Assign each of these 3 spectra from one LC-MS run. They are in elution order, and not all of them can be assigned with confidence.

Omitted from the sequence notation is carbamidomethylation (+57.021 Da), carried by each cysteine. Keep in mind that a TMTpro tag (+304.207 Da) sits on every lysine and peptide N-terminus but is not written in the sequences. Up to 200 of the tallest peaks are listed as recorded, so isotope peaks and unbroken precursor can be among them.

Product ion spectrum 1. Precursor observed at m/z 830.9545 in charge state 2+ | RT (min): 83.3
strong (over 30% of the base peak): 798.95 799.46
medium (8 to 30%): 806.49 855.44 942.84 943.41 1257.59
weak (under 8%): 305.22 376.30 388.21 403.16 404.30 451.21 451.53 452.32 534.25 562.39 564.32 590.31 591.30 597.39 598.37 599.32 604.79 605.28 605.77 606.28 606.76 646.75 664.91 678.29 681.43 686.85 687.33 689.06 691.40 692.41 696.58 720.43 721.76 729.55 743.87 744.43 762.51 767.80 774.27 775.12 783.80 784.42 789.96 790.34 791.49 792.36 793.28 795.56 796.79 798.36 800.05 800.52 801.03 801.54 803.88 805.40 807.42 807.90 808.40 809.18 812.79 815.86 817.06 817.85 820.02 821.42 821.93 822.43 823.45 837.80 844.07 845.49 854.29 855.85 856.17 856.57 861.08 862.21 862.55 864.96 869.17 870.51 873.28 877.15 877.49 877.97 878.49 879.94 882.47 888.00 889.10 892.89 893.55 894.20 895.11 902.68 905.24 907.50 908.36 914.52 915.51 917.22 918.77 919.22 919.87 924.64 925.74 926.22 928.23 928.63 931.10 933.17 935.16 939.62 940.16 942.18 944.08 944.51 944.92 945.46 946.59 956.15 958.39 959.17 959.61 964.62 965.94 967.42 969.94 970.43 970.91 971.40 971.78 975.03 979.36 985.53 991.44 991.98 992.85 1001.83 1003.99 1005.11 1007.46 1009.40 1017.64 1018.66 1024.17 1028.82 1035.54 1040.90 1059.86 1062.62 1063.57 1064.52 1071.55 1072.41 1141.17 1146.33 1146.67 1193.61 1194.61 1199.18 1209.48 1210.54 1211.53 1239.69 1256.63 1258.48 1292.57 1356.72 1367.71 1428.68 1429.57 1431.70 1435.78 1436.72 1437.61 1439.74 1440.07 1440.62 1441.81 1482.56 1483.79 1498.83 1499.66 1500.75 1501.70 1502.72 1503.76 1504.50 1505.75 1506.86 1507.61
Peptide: VWTDAWM[Oxidation]K
Estimated probability: 99%
Other candidates: none
Annotated peaks: 404.30 is b(1) | 451.21 is y(1) | 590.31 is b(2) | 591.30 is b(2) isotope | 691.40 is b(3) | 692.41 is b(3) isotope | 784.42 is y(3) | 806.49 is b(4) | 807.42 is b(4) isotope | 821.93 is precursor-H2O^2 | 855.44 is y(4) | 877.49 is b(5) | 1063.57 is b(6) | 1064.52 is b(6) isotope | 1071.55 is y(6) | 1072.41 is y(6) isotope | 1193.61 is b(7)-NH3 | 1194.61 is b(7)-NH3 isotope | 1210.54 is b(7) | 1211.53 is b(7) isotope | 1257.59 is y(7) | 1258.48 is y(7) isotope

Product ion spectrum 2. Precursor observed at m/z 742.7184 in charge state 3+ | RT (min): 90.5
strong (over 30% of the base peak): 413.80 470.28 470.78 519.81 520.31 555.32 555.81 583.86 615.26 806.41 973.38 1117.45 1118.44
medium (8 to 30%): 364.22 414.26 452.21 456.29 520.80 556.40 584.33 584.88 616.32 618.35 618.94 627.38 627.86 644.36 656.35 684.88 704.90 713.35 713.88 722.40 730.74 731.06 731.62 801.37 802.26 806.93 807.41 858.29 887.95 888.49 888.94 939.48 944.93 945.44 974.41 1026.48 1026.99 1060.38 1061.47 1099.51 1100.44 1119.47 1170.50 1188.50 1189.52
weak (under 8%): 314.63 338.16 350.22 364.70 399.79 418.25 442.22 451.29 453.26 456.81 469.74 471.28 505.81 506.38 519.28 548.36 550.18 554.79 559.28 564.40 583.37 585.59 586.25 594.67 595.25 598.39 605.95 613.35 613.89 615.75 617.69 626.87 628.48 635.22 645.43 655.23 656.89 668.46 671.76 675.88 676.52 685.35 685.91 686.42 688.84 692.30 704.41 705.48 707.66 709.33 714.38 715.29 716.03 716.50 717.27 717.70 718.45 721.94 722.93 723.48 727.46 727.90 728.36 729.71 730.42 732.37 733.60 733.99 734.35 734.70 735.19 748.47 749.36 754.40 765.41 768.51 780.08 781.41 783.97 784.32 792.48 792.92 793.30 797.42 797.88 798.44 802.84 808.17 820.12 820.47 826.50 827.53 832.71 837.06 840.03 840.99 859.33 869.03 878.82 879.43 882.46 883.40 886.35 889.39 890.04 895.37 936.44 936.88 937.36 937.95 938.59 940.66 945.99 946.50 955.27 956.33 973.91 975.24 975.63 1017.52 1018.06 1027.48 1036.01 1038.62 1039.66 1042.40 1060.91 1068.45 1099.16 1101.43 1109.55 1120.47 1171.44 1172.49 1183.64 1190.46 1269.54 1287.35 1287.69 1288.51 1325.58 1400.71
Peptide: HWVVIVAGSN[Deamidated]GWYNYR
Estimated probability: 99%
Other candidates: none
Annotated peaks: 338.16 is y(2) | 364.22 is b(3)^2 | 413.80 is b(4)^2 | 414.26 is a(1) | 442.22 is b(1) | 452.21 is y(3) | 453.26 is y(3) isotope | 470.28 is b(5)^2 | 519.81 is b(6)^2 | 555.32 is b(7)^2 | 583.86 is b(8)^2 | 615.26 is y(4) | 618.35 is b(9)-H2O^2 | 627.38 is b(9)^2 | 644.36 is y(11)^2 | 684.88 is b(10)^2 | 713.88 is b(11)^2 | 727.46 is b(3) | 801.37 is y(5) | 802.26 is y(5) isotope | 806.41 is b(12)^2 | 826.50 is b(4) | 827.53 is b(4) isotope | 858.29 is y(6) | 859.33 is y(6) isotope | 887.95 is b(13)^2 | 939.48 is b(5) | 940.66 is b(5) isotope | 945.44 is b(14)^2 | 973.38 is y(7) | 1026.99 is b(15)^2 | 1038.62 is b(6) | 1039.66 is b(6) isotope | 1060.38 is y(8) | 1117.45 is y(9) | 1118.44 is y(9) isotope | 1170.50 is y(10)-H2O | 1188.50 is y(10) | 1189.52 is y(10) isotope | 1400.71 is y(12)

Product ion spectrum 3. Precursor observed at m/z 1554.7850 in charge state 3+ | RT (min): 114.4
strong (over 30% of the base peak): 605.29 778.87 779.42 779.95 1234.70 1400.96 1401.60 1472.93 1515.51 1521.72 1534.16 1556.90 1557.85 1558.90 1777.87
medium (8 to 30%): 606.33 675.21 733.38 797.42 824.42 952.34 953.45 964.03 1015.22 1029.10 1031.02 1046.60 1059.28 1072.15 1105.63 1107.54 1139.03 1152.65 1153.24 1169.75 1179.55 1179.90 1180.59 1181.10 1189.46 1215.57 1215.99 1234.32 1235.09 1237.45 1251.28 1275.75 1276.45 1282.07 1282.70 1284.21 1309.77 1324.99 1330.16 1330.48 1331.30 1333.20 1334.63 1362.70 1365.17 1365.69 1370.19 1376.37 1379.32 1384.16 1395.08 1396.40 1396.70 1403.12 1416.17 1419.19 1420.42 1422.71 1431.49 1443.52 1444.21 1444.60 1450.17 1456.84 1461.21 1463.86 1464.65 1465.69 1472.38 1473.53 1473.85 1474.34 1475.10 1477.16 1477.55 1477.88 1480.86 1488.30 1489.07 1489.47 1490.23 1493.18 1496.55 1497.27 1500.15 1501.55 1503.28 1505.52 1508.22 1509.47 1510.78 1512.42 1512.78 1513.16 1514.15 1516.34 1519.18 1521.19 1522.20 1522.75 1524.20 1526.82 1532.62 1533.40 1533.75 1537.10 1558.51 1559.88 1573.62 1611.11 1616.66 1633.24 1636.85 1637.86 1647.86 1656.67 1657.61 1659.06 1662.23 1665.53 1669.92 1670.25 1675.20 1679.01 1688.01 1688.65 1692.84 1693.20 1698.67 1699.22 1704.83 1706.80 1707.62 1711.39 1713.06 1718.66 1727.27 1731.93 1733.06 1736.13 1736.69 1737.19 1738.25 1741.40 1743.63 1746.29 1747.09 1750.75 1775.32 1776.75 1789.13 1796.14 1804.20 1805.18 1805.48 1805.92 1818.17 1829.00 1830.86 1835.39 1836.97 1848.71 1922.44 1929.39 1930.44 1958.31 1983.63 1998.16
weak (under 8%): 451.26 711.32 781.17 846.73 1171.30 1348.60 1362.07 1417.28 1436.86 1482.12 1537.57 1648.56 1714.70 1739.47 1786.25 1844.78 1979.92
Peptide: SPVSGILFNDEM[Oxidation]DDFSSPSITNQFGVPPSPANFIQPGK via the M+1 peak
Estimated probability: 40%
Other candidates: SPVSGILFNDEM[Oxidation]DDFSSPSITNQFGVPPSPAN[Deamidated]FIQPGK (prob. 5%)
Deamidation and a 13C precursor both add about 1 Da.
Annotated peaks (first sequence): 451.26 is y(1) | 605.29 is y(3) | 606.33 is y(3) isotope | 733.38 is y(4) | 779.42 is y(12)^2 | 846.73 is y(5) | 1105.63 is b(8) | 1107.54 is y(7) | 1275.75 is y(9) | 1334.63 is b(10) | 1362.70 is y(10) | 1401.60 is b(23)^2 | 1463.86 is b(11) | 1556.90 is y(12) | 1713.06 is y(14) | 1777.87 is b(31)^2

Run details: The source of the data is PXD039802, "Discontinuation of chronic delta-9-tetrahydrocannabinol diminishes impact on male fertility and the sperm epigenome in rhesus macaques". The analysed material came from Macaca mulatta. Sample conditions: run type: fraction series; material: seminal fluid; mixed conditions: pre-THC, moderate THC, heavy THC and post-discontinuation samples plus pooled reference. The peptides come from proteins digested with trypsin. Note that the instrument was Orbitrap Fusion. Fragments were measured at unit resolution, so match them within 0.5 m/z.